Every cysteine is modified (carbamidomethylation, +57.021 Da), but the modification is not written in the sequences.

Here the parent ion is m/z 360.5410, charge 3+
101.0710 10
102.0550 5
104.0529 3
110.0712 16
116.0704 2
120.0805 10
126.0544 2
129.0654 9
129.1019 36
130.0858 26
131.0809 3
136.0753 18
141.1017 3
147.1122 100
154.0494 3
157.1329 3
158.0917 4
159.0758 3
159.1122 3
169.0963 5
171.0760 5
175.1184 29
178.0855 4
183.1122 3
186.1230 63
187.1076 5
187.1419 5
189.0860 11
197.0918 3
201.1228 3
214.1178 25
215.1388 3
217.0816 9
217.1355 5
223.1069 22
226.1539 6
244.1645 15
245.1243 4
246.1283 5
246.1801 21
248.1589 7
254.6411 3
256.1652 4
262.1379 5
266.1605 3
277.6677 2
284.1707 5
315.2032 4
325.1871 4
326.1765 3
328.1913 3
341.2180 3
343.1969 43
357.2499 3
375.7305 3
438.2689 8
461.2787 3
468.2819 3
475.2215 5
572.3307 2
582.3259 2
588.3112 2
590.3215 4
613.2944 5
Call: ITDSPKPPPK, 99%
Calculated mass: 1078.6023 Da; Error: -1.0 ppm; Matched intensity: 32%; Specificity: one end was not made by the enzyme
Annotated peaks:
* 147.1122 = y1
* 129.1019 = y1-H2O
* 130.0858 = y1-NH3
* 244.1645 = y2
* 438.2689 = y4
* 226.1539 = y2-H2O
* 187.1419 = a2
* 215.1388 = b2
* 341.2180 = y3
* 375.7305 = y7^2+

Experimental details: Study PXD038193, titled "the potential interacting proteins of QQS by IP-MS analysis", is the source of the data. Taxon: Arabidopsis thaliana. Experimental condition: material: anthers; time: flower stage 12-15; genotype: QQS overexpression (35S:QQS-Flag); extract: anti-FLAG immunoprecipitation. Peptides were produced with trypsin as the protease. Precursors were fragmented using HCD; instrument: LTQ.